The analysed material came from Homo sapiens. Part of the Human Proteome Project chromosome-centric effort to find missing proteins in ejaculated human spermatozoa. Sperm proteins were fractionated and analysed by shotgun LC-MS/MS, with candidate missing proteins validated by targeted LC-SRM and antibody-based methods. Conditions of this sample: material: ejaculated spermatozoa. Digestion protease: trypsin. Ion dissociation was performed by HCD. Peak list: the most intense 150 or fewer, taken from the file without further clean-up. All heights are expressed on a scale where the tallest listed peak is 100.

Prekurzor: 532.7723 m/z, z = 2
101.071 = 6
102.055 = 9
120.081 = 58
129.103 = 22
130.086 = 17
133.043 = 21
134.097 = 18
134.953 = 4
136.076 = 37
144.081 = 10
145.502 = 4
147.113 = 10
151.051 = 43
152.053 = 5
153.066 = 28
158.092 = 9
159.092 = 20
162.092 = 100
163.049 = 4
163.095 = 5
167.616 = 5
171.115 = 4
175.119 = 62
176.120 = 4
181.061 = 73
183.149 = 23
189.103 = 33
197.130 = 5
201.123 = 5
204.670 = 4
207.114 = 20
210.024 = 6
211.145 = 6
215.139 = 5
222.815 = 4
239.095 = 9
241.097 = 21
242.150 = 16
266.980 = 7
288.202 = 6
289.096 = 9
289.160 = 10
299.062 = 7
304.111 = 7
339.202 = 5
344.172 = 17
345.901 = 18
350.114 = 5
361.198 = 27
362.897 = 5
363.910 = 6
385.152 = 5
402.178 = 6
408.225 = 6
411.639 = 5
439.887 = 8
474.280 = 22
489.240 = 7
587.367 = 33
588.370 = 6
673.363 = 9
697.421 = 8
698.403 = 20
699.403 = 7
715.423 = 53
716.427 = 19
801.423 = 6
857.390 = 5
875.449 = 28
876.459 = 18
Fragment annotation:
* 175.119 = y1 +R
* 361.198 = y2 +W
* 474.280 = y3 +L
* 587.367 = y4 +L
* 715.423 = y5 +Q
* 875.449 = y6 +C(+57.02)
* 350.114 = b2 +(+42.01)-FC(+57.02)
* 158.092 = y1-NH3
* 344.172 = y2-NH3
* 698.403 = y5-NH3
* 162.092 = a1
* 242.150 = QL internal
* 289.096 = C(+57.02)Q internal
* 402.178 = C(+57.02)QL internal
* 101.071 = immonium Q
* 120.081 = immonium F
* 133.043 = immonium C(cam)
* 159.092 = immonium W
* 163.095 = a1 isotope
* 588.370 = y4 isotope
* 699.403 = y5-NH3 isotope
* 716.427 = y5 isotope
* 876.459 = y6 isotope
ID: (+42.01)-FC(+57.02)QLLWR [99%]
PTMs: acetylation on the N-terminus and carbamidomethylation on C2
Elemental formula: C50H73N13O11S
Precursor error: +2.6 ppm
Taxon: Homo sapiens
Measured neutral mass: 1063.530 Da